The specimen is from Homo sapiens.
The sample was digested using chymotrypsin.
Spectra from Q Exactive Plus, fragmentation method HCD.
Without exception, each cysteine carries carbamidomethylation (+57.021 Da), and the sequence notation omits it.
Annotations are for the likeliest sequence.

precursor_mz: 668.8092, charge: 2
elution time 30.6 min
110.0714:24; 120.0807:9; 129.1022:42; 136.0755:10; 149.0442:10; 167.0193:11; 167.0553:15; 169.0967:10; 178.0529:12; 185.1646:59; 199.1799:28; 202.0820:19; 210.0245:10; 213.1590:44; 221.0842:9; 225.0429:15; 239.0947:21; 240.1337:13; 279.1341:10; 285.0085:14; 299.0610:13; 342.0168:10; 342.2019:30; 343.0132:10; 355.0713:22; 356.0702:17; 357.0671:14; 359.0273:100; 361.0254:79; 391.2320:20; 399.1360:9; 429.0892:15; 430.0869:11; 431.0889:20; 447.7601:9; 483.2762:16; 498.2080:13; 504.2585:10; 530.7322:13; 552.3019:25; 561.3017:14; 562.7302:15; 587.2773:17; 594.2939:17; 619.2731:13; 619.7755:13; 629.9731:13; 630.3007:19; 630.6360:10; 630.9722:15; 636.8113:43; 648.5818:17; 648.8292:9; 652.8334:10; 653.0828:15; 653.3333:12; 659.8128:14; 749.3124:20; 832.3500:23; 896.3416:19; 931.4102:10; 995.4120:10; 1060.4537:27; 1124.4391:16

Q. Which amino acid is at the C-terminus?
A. Tyrosine (Y)

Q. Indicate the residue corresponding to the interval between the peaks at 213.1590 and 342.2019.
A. With a residue mass of 129.0426, glutamate (E) matches the gap of 129.0429.

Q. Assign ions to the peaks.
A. 399.1360 -> y3 | 749.3124 -> y6 | 896.3416 -> y7 | 995.4120 -> y8 | 498.2080 -> y8++ | 1124.4391 -> y9 | 562.7302 -> y9++ | 619.2731 -> y10++ | 213.1590 -> b2 | 342.2019 -> b3 | 832.3500 -> y7-CH4SO | 931.4102 -> y8-CH4SO | 1060.4537 -> y9-CH4SO | 530.7322 -> y9-CH4SO++ | 587.2773 -> y10-CH4SO++ | 185.1646 -> a2 | 636.8113 -> precursor-CH4SO++ | 659.8128 -> precursor-H2O++ | 110.0714 -> imm. H | 136.0755 -> imm. Y | 619.7755 -> y10++ isotope

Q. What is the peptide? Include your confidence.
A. VLEVM[Oxidation]GRHCGY
Estimated probability: 0.99

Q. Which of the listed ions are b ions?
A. b2 and b3.

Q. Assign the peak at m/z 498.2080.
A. Ion: y8++. m/z: 498.2080. Corresponds to the last 8 residues (VMGRHCGY), charge 2+.

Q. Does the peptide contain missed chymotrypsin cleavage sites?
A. Cleavage was missed after L2, for a total of 1.

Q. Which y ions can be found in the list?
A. y3, y6, y7, y8, y9 and y10.